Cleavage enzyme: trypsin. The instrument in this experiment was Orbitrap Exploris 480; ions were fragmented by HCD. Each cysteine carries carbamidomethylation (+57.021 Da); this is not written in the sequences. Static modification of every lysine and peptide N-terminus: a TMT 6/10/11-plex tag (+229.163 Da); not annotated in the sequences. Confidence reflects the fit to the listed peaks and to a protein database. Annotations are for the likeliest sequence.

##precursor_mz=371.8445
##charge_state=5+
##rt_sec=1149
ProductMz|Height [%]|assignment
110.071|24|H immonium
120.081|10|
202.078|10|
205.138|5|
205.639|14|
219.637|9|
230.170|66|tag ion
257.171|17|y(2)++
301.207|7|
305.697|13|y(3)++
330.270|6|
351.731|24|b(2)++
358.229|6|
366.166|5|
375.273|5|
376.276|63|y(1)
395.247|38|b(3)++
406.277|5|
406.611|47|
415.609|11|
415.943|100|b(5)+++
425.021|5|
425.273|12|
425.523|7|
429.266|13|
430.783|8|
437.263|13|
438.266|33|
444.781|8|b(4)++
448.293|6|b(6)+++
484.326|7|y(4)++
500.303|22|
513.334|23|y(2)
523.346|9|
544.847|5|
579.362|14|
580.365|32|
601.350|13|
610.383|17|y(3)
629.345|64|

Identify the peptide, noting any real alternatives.
KDSVKPHK
Chance of being right: 0.99

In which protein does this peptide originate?
Elongation factor Tu (tuf, A0A1Z3W546, Chryseobacterium indologenes), residues 305 to 312; it is shared, with other genes numbering 1.

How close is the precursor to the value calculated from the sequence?
From the calculated m/z, 371.8445, an error of -0.1 ppm follows.